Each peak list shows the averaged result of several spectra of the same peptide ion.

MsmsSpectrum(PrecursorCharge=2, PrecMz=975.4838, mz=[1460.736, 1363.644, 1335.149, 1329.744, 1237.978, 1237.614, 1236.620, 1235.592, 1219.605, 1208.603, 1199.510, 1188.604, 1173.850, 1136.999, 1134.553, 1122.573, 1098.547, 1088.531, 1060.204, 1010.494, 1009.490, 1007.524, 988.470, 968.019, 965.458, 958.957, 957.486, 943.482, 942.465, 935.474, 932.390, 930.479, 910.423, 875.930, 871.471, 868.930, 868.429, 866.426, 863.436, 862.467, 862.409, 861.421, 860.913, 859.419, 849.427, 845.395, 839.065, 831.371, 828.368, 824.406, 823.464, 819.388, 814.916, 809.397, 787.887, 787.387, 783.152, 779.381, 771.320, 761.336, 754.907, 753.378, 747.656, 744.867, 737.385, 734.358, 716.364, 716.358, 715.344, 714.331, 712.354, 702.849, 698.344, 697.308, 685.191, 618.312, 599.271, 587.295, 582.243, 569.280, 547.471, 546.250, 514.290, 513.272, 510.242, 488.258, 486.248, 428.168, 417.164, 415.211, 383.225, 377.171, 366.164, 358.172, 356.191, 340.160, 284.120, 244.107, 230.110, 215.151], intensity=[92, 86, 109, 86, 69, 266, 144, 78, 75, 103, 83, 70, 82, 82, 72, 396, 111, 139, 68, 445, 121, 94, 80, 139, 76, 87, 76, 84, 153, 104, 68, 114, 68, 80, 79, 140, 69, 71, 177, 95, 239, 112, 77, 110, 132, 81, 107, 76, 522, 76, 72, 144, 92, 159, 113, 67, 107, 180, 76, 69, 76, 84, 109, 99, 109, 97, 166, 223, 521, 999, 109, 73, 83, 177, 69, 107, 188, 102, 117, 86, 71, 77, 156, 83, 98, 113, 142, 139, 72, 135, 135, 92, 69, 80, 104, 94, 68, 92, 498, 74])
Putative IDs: {"TAELATQFFINPATSQPN": 0.99}
Elemental formula: C87H132N22O29 | Calculated monoisotopic mass: 1948.9531 Da | Matched intensity: 43% | Bonds covered: 11 of 17
Peak annotations: y2 at 230.110, b3-H2O at 284.120, y3-H2O at 340.160, y3 at 358.172, int TQF at 377.171, b4 at 415.211, y4-NH3 at 428.168, b5 at 486.248, y5 at 546.250, b6-H2O at 569.280, b6 at 587.295, y6-H2O at 599.271, y7-NH3 at 697.308, b7-NH3 at 698.344, y7 at 714.331, b7 at 715.344, b7 isotope at 716.358, y8 at 828.368, b8-NH3 at 845.395, b8 at 862.409, b9 at 1009.490, y10 at 1088.531, b10 at 1122.573, a11 at 1208.603, b11-NH3 at 1219.605, y11 at 1235.592, b11 at 1236.620, y12 at 1363.644

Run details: Organism of origin: Zea mays. Fragmentation method: CID.